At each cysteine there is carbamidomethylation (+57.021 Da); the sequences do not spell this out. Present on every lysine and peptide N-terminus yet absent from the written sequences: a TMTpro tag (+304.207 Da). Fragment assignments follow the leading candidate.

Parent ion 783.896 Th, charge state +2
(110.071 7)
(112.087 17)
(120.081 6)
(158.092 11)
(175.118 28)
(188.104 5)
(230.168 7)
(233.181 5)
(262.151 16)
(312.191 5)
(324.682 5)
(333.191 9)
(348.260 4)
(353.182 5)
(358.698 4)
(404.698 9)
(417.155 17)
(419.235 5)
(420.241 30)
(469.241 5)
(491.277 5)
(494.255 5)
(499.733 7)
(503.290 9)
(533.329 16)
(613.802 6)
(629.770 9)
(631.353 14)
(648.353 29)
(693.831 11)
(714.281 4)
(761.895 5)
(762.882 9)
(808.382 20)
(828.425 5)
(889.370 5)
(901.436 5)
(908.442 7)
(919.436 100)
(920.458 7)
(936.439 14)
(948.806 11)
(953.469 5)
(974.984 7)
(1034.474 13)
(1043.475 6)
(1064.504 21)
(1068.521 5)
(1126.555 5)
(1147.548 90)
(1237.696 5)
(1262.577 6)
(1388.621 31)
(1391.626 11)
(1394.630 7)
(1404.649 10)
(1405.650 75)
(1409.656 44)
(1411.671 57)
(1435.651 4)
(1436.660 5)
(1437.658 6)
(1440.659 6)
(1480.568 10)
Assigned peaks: {"y1": 175.118, "y2": 262.151, "y4": 503.290, "y5": 631.353, "y7": 919.436, "y8": 1034.474, "y9": 1147.548, "b1": 420.241, "b2": 533.329, "b3": 648.353, "b4": 808.382, "b5": 936.439, "b6": 1064.504, "y1-NH3": 158.092, "y7-H2O": 901.436, "a5": 908.442, "internal-CQQ": 417.155, "Imm-R-NH3": 112.087}
Candidate: DLDCQQLQSR
Confidence: 99%
Mods: only the fixed ones
Molecular formula: C57[13C]7H108N18[15N]2O23S
Calculated monoisotopic mass: 1565.7792 Da
Explained intensity: 49%
Bonds covered: 8 of 9
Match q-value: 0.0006
Source protein: Early endosome antigen 1 (EEA1, Q15075)
Position in protein: 343-352
Neutral mass: 1565.777 Da
Residues whose order the peaks leave open: L7-Q8

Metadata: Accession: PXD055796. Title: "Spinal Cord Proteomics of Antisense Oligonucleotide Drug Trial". This one is from Homo sapiens. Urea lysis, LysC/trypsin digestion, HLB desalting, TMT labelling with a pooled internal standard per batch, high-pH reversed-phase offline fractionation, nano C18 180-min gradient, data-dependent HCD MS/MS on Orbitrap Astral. Recorded for this sample: run type: fraction series; material: spinal cord tissue; extract: high-pH reversed-phase peptide fraction; fraction: 43. Proteolytic enzyme: trypsin. MS instrument: Orbitrap Astral | fragmentation: HCD.